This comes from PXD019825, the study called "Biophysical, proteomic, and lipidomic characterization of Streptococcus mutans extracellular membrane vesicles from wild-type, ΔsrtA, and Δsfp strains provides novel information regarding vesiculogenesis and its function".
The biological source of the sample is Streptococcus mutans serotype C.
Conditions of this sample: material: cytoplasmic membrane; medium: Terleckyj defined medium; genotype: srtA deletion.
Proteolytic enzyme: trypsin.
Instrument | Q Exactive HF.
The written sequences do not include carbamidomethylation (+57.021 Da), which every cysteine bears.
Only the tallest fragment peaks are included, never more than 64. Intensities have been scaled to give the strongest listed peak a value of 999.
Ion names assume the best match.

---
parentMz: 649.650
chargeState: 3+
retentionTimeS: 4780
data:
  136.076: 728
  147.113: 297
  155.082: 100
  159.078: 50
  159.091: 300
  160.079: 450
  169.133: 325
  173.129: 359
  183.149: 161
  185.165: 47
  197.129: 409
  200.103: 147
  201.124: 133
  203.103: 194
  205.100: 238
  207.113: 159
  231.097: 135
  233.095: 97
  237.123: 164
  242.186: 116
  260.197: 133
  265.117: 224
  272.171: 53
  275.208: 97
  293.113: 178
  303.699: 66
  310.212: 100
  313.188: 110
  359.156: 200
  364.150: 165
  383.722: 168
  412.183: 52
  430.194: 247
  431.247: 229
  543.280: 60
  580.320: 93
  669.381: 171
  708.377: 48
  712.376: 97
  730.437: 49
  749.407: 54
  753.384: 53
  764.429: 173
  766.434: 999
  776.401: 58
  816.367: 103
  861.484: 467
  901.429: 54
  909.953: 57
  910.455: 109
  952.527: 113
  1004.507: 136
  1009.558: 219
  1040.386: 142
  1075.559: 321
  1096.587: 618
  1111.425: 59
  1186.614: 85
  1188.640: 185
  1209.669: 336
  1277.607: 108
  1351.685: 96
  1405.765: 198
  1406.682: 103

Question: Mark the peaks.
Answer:
147.113: y1
260.197: y2
1004.507: y8
1075.559: y9
1188.640: y10
776.401: y13^2
233.095: b2
242.186: y2-18
205.100: a2
136.076: imm Y

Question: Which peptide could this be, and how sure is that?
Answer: MTYEAYIAMNRDDLLK, confident
Probable co-eluting peptide: TEQAIPVISGSVPPHFLR, charge 3, m/z 650.03; its peaks: b2 231.097, b3 359.156, b4 430.194, b5 543.280, y5 669.381, y6 766.434, y9 1009.558, y10 1096.587, y11 1209.669